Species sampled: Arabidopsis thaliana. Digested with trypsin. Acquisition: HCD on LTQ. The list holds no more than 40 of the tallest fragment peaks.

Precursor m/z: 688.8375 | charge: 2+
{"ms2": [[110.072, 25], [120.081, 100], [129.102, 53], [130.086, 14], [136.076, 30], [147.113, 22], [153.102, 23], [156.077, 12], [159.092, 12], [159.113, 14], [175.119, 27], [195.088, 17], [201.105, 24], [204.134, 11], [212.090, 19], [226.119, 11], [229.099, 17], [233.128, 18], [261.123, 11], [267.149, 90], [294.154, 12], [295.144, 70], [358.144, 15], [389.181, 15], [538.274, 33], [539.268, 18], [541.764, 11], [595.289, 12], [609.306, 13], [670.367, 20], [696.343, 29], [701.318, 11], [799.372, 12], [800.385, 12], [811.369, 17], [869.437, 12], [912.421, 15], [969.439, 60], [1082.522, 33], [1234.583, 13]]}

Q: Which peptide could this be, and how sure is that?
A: FFLGTDSAPHER - 0.99

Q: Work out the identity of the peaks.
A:
H immonium	110.072
F immonium	120.081
y1	175.119
a2	267.149
b2	295.144
y4	538.274
y10 2+	541.764
y5	609.306
y6	696.343
y7	811.369
y8	912.421
y9	969.439
y10	1082.522

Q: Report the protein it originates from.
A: Dihydroorotase, mitochondrial (PYR4, O04904), residues 275 to 286.